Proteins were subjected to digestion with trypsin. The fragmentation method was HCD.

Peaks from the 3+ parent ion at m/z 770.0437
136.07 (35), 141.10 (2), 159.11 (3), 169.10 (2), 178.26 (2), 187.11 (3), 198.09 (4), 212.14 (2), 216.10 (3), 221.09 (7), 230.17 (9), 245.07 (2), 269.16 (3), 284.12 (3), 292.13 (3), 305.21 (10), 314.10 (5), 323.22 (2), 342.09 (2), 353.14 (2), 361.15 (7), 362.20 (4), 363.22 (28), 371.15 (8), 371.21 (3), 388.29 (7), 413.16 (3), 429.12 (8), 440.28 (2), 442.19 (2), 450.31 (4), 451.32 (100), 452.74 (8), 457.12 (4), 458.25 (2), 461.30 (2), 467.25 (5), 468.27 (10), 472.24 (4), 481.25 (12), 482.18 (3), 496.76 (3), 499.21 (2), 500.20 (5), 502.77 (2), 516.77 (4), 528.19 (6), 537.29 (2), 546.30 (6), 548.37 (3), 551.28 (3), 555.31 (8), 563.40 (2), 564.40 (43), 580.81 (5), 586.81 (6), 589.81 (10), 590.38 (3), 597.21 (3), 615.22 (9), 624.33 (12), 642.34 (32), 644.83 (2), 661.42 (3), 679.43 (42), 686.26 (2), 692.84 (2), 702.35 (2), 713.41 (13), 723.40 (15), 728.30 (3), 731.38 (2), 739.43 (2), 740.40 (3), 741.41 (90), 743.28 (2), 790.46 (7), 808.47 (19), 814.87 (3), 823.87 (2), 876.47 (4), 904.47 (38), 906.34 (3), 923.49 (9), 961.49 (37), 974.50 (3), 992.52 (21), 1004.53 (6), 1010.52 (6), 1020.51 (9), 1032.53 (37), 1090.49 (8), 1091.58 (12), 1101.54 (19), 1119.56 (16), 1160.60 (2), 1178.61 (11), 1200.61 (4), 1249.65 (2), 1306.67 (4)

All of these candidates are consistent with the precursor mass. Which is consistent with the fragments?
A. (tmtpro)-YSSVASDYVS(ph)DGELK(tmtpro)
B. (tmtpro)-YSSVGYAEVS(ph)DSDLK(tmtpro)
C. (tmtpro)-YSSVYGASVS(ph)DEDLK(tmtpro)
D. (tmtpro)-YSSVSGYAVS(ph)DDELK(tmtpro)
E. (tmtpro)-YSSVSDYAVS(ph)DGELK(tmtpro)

Choice C ((tmtpro)-YSSVYGASVS(ph)DEDLK(tmtpro)). Looking at matched b and y ions, we get 6 for A, 9 for B, 14 for C, 10 for D and 6 for E.

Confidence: near certain, 99%
Fragment annotation:
136.07,immonium Y
159.11,internal SV-CO
169.10,internal SV-H2O
187.11,internal SV
198.09,internal GAS-H2O
216.10,internal GAS
221.09,internal YG
245.07,internal DE
292.13,internal YGA
305.21,tag ion
440.28,a1
451.32,y1
468.27,b1
496.76,y6-H3PO4++
537.29,b2-H2O
546.30,y7-H3PO4++
555.31,b2
564.40,y2
589.81,y8-H3PO4++
624.33,b3-H2O
642.34,b3
661.42,y3-H2O
679.43,y3
713.41,a4
723.40,b4-H2O
741.41,b4
790.46,y4-H2O
808.47,y4
876.47,a5
904.47,b5
923.49,y5
961.49,b6
992.52,y6-H3PO4
1004.53,a7
1032.53,b7
1090.49,y6
1091.58,y7-H3PO4
1101.54,b8-H2O
1119.56,b8
1178.61,y8-H3PO4
1200.61,b9-H2O
1249.65,y9-H3PO4
1306.67,y10-H3PO4